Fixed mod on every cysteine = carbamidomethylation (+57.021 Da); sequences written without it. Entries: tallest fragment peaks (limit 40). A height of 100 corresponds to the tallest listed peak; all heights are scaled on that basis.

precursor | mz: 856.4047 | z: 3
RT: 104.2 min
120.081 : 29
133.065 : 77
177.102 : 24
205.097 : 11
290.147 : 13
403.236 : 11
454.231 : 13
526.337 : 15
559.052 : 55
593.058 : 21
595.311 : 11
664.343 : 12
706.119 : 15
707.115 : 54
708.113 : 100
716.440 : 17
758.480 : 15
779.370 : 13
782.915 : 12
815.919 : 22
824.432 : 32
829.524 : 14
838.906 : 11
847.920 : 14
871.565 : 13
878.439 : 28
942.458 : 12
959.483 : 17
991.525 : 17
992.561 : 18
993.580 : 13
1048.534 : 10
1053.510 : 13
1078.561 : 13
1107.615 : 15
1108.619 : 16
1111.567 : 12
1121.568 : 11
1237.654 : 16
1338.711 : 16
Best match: GFADAGSDGIIQFSTGGAEFGSGLGVK with a sodium ion in place of a proton (+21.982 Da); the site is not settled (0.25)
Assignments:
120.081 : 29 imm F
133.065 : 77 ?
177.102 : 24 a2
205.097 : 11 b2
290.147 : 13 ?
403.236 : 11 ?
454.231 : 13 ?
526.337 : 15 ?
559.052 : 55 ?
593.058 : 21 ?
595.311 : 11 ?
664.343 : 12 ?
706.119 : 15 ?
707.115 : 54 ?
708.113 : 100 ?
716.440 : 17 ?
758.480 : 15 ?
779.370 : 13 ?
782.915 : 12 ?
815.919 : 22 ?
824.432 : 32 ?
829.524 : 14 ?
838.906 : 11 ?
847.920 : 14 ?
871.565 : 13 ?
878.439 : 28 ?
942.458 : 12 ?
959.483 : 17 ?
991.525 : 17 ?
992.561 : 18 ?
993.580 : 13 ?
1048.534 : 10 ?
1053.510 : 13 y22^2
1078.561 : 13 y12
1107.615 : 15 ?
1108.619 : 16 ?
1111.567 : 12 ?
1121.568 : 11 ?
1237.654 : 16 ?
1338.711 : 16 ?

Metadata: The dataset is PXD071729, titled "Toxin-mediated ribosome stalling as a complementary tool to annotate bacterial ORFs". Taxonomy: Mycobacterium tuberculosis H37Rv. The digestion used trypsin. The instrument was Orbitrap Eclipse.